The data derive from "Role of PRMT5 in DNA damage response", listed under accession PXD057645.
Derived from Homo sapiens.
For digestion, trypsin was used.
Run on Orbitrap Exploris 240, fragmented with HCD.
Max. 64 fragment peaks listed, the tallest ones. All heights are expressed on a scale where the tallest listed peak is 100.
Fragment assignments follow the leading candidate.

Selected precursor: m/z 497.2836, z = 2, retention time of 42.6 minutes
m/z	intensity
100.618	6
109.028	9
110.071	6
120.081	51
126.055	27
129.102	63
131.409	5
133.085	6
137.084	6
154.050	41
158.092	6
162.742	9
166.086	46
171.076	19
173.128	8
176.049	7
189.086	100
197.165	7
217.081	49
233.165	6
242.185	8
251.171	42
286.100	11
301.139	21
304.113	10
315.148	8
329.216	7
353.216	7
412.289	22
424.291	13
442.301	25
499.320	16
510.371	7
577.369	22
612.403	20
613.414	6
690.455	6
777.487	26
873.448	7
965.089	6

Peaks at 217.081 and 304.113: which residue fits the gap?
It works out to 87.032, which fits serine (S) (residue mass 87.032).

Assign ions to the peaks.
[(166.086, "y1 +F"), (577.369, "y5"), (690.455, "y6 +L"), (777.487, "y7 +S"), (217.081, "b2 +SE"), (304.113, "b3 +S"), (286.100, "b3-H2O"), (189.086, "a2"), (242.185, "int(LK)"), (329.216, "int(SLK)"), (412.289, "int(LKLG)"), (442.301, "int(SLKL)"), (120.081, "immonium F")]

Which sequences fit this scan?
1. SESLKLGLF (95%)

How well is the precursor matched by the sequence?
Theoretical m/z 497.2844; mass error -1.6 ppm.

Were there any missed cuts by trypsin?
It contains 1, located after K5.

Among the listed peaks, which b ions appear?
b2 and b3.

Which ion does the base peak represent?
It is a2 at m/z 189.086: the first 2 residues (SE), charge 1+, minus CO.